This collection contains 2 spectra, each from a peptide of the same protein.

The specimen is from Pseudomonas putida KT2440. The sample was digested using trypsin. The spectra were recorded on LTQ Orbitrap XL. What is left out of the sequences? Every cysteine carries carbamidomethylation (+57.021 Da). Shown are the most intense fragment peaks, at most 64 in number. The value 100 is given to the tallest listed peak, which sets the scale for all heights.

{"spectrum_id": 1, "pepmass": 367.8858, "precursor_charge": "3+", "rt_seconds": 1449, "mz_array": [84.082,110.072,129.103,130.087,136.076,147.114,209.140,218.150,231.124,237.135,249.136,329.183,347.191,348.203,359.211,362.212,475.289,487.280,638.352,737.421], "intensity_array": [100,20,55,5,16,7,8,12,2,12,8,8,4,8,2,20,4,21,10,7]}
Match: KHVVYKEAK
Assignment confidence: 99%
Explained peaks:
84.08 → imm K-NH3
110.07 → imm H
129.10 → y(1)-H2O+
130.09 → y(1)-NH3+
136.08 → imm Y
147.11 → y(1)+
209.14 → internal-HV-CO
218.15 → y(2)+
237.14 → internal-HV
249.14 → b(2)-NH3+
329.18 → y(3)-H2O+
347.19 → y(3)+
348.20 → b(3)-NH3+
362.21 → precursor-NH3+++
475.29 → y(4)+
487.28 → y(8)++
638.35 → y(5)+
737.42 → y(6)+

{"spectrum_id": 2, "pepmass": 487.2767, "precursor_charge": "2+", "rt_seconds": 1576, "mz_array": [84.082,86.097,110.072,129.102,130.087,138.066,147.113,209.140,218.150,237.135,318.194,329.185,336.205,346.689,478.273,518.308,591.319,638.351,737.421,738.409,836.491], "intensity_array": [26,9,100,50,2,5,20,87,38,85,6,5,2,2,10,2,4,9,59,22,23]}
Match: HVVYKEAK
Assignment confidence: 99%
Explained peaks:
84.08 → imm K-NH3
110.07 → imm H
129.10 → y(1)-H2O+
130.09 → y(1)-NH3+
147.11 → y(1)+
209.14 → a(2)+
218.15 → y(2)+
237.14 → b(2)+
318.19 → b(3)-H2O+
329.19 → y(3)-H2O+
336.21 → b(3)+
478.27 → precursor-H2O++
638.35 → y(5)+
737.42 → y(6)+
836.49 → y(7)+

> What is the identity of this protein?
Large ribosomal subunit protein bL33 (rpmG, Q88CA0).

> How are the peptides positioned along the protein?
KHVVYKEAK (41-49), HVVYKEAK (42-49).

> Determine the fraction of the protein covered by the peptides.
18% of the sequence (9 out of 51 residues).